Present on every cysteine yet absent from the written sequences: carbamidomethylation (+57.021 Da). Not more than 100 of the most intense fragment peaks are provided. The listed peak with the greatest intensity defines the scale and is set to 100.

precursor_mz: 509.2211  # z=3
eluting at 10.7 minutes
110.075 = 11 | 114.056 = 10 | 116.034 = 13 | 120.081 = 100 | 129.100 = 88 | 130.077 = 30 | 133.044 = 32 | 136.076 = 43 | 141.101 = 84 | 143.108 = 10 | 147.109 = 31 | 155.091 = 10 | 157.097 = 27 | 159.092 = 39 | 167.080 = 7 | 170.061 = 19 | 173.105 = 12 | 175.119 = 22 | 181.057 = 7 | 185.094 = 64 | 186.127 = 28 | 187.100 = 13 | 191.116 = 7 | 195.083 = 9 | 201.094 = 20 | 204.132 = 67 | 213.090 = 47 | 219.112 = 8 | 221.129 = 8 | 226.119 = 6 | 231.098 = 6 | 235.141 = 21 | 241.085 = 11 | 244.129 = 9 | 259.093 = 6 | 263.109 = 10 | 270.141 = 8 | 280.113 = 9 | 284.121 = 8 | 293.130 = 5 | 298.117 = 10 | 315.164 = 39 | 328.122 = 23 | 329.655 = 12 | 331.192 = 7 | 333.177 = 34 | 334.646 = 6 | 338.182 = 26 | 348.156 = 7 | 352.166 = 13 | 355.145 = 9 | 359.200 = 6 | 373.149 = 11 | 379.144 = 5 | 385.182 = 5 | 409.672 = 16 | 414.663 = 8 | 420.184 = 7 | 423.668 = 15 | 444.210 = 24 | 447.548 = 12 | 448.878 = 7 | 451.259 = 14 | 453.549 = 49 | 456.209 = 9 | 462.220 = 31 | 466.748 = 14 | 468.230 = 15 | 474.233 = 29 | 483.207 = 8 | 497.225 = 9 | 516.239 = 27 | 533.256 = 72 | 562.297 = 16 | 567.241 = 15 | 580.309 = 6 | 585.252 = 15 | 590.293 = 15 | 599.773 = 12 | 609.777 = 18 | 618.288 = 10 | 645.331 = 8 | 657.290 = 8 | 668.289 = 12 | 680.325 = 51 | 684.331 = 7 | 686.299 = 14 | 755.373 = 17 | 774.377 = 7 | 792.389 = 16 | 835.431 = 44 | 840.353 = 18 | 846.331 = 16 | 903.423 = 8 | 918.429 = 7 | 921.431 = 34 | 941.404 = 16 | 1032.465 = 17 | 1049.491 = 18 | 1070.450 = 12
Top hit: (+26)-ADDKETCFAEEGK, 80%
Annotated peaks: immonium F at 120.08; immonium C(cam) at 133.04; a2 at 185.09; y2 at 204.13; b2 at 213.09; b5-H2O²⁺ at 284.12; b5²⁺ at 293.13; y3-H2O at 315.16; y3 at 333.18; b6-H2O²⁺ at 334.65; internal FAE at 348.16; internal CFA at 379.14; b7-H2O²⁺ at 414.66; b7²⁺ at 423.67; y4-H2O at 444.21; b4 at 456.21; y4 at 462.22; y5 at 533.26; b5-H2O at 567.24; b5 at 585.25; y10²⁺ at 599.77; y11²⁺ at 657.29; b6-H2O at 668.29; y6 at 680.33; b6 at 686.30; y7 at 840.35; b7 at 846.33; y8 at 941.40; y9 at 1070.45

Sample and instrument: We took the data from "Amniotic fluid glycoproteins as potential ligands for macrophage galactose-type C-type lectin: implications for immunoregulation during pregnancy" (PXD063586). Sampled organism(s): Homo sapiens. Experimental condition: material: amniotic fluid. Peptides were produced with trypsin as the protease. The instrument used was Orbitrap Exploris 480.